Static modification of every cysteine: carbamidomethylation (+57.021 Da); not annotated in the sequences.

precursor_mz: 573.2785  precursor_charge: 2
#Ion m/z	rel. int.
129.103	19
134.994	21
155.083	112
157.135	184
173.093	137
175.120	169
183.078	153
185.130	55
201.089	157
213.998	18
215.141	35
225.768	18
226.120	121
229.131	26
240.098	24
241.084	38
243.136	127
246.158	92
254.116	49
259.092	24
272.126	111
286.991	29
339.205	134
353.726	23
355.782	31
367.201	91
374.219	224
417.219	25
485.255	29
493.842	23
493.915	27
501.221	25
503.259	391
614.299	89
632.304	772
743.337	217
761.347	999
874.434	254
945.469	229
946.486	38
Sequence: Q(+0.98)AALEEEQAR
Probability: 0.99
Alternative assignments: nothing close
PTMs: deamidation on Q1 | Chemical formula: C46H76N14O20 | Precursor error: +5.6 ppm | Share of listed intensity explained: 88% | Protein: Phosphatidylinositol-binding clathrin assembly protein (PICALM, Q13492) | Residues: 325-334 | Protein's organism: Homo sapiens | Observed mass: 1144.542 Da | Stretches of unproven order: Q1-A2
Ions assigned: 175.120 = y1, 246.158 = y2, 374.219 = y3, 503.259 = y4, 632.304 = y5, 761.347 = y6, 874.434 = y7, 945.469 = y8, 201.089 = b2, 272.126 = b3, 229.131 = y2-NH3, 485.255 = y4-H2O, 614.299 = y5-H2O, 743.337 = y6-H2O, 183.078 = b2-H2O, 254.116 = b3-H2O, 367.201 = b4-H2O, 173.093 = a2, 157.135 = internal AL-CO, 185.130 = internal AL, 215.141 = internal LE-CO, 241.084 = internal EE-H2O, 243.136 = internal LE, 259.092 = internal EE, 501.221 = internal LEEE

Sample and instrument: Taxon: Homo sapiens. The peptides result from digestion with trypsin. Ion dissociation was performed by HCD.